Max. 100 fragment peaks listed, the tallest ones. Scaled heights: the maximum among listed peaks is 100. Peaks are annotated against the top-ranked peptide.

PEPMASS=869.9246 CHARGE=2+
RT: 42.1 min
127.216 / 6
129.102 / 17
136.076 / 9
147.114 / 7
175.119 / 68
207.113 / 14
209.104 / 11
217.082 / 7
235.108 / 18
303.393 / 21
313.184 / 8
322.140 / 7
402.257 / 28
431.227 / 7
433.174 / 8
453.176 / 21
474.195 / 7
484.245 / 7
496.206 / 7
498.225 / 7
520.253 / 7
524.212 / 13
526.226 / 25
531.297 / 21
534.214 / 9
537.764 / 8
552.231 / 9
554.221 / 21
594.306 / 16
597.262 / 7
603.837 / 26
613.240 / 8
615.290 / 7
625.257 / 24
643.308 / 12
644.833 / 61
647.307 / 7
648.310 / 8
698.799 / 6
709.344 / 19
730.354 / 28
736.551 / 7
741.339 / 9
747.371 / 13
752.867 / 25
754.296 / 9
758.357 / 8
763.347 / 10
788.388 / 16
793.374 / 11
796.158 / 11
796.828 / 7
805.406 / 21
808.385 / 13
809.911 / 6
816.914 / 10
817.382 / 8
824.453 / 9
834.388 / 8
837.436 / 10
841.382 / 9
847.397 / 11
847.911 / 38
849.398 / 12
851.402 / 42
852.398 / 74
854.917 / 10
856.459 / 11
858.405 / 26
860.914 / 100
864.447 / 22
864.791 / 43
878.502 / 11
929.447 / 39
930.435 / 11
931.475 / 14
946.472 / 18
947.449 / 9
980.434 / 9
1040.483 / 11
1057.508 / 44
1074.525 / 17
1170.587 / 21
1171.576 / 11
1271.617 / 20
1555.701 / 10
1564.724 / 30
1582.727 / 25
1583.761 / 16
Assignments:
mz,ion
136.076,immonium Y
175.119,y1
207.113,a2
217.082,SE internal
235.108,b2
313.184,LQA internal
322.140,b3
402.257,y3
433.174,b4-H2O
531.297,y4
534.214,b5-H2O
537.764,y9++
552.231,b5
594.306,y10++
643.308,y5-NH3
644.833,y11++
647.307,b6-H2O
709.344,y12++
730.354,y6-NH3
747.371,y6
752.867,y13++
788.388,y14++
793.374,b7
847.397,b8-NH3
858.405,y7-NH3
860.914,p-H2O++
929.447,y8-NH3
946.472,y8
1057.508,y9-NH3
1074.525,y9
1170.587,y10-NH3
1271.617,y11-NH3
1564.724,b14
What it could be:
1. YASETLQAQSEEARR (99%)
PTMs: none | Formula: C71H115N23O28 | Share of listed intensity explained: 48% | Protein: Pre-mRNA-splicing factor ISY1 homolog (ISY1, Q9ULR0) | Protein's organism: Homo sapiens | Stretches of unproven order: A8-Q9, S10-E11, A13-R14

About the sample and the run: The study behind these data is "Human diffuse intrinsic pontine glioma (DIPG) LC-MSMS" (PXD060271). organism=Homo sapiens. The sample: material: cells; extract: anti-Flag immunoprecipitation. Digest: trypsin. Measured on Q Exactive HF (HCD).